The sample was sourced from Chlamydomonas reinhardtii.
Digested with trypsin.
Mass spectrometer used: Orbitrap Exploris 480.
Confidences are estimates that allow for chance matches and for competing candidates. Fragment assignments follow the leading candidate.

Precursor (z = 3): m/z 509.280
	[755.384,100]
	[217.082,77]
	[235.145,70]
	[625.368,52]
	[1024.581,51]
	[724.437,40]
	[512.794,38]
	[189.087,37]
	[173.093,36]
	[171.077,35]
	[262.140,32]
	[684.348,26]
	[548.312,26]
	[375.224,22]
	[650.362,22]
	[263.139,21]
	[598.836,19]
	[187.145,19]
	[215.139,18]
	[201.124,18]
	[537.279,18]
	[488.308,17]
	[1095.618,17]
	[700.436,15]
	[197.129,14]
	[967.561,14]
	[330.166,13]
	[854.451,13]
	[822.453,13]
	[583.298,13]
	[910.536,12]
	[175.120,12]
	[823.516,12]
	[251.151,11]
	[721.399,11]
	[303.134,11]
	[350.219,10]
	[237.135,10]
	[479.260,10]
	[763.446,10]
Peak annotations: {"b2+": 217.082, "y5+": 625.368, "y10+": 1024.581, "y6+": 724.437, "y10++": 512.794, "a2+": 189.087, "int. TA": 173.093, "y2+": 262.140, "y11++": 548.312, "y3+": 375.224, "y12++": 598.836, "int. IT-CO": 187.145, "int. IT": 215.139, "y4+": 488.308, "y11+": 1095.618, "int. IT-H2O": 197.129, "y9+": 967.561, "b3+": 330.166, "y8+": 910.536, "int. HI": 251.151, "int. VHI": 350.219, "int. VH": 237.135, "int. HIID": 479.260}
Matches: {"TDITAGGSVVHIIDK": "99%"}
PTMs: none
Monoisotopic mass: 1524.8148 Da
Share of listed intensity explained: 59%
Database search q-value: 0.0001
From protein: FAS1 domain-containing protein (CHLRE_12g492600v5, A8JDR9)
Organism: Chlamydomonas reinhardtii
Stretches of unproven order: T1-D2, S8-V9, D14-K15
Likely co-fragmented peptide: YVATFFNR, 2+, precursor 509.26. Ions: y1+ 175.120, b2+ 263.139, y4+ 583.298, y5+ 684.348, y6+ 755.384, y7+ 854.451